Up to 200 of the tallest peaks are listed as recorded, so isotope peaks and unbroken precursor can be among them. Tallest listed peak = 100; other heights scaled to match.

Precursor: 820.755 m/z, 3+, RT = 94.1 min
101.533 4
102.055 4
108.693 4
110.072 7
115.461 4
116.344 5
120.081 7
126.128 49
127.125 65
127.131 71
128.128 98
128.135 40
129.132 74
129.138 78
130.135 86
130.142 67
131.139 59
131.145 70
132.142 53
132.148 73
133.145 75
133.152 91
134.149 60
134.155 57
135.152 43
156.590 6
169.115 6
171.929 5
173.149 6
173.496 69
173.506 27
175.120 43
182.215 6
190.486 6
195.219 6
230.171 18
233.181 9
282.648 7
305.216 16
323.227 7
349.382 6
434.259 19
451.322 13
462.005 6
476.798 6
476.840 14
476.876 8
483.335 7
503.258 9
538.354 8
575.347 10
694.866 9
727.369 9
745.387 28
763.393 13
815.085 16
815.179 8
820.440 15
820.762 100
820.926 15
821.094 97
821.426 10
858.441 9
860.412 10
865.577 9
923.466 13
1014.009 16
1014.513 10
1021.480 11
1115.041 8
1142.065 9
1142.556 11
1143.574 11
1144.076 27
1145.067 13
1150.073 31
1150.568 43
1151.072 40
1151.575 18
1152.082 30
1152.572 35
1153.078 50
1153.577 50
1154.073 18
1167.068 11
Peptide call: (+304.21)-EASGNEEFK(+304.21)DEIVNDR
Confidence: fairly confident
Calculated mass: 2459.2425 Da | Share of listed intensity explained: 70% | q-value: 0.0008 | Organism: Mus musculus | Residues the ladder does not order: A2-N5, F8-K9, E11-I12, V13-D15
Peak assignments:
  102.055 Imm-E
  120.081 Imm-F
  126.128 tag reporter
  127.125 tag reporter
  127.131 tag reporter
  128.128 tag reporter
  128.135 tag reporter
  129.132 tag reporter
  129.138 tag reporter
  130.135 tag reporter
  130.142 tag reporter
  131.139 tag reporter
  131.145 tag reporter
  132.142 tag reporter
  132.148 tag reporter
  133.145 tag reporter
  133.152 tag reporter
  134.149 tag reporter
  134.155 tag reporter
  135.152 tag reporter
  175.120 y1
  305.216 intact tag
  434.259 b1
  503.258 y4
  727.369 y6-H2O
  745.387 y6
  763.393 b5
  815.085 prec-NH3³⁺
  820.762 prec³⁺
  821.094 prec³⁺ iso1
  821.426 prec³⁺ iso2
  858.441 b10²⁺
  860.412 y7
  1014.009 y15²⁺
  1014.513 y15²⁺ iso1
  1021.480 b7
  1143.574 b15²⁺
  1144.076 b15²⁺ iso1

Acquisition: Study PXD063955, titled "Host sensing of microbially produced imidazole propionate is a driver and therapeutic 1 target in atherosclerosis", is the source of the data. Material from Mus musculus was analysed. Digestion enzyme: trypsin. Acquired on Orbitrap Fusion with HCD.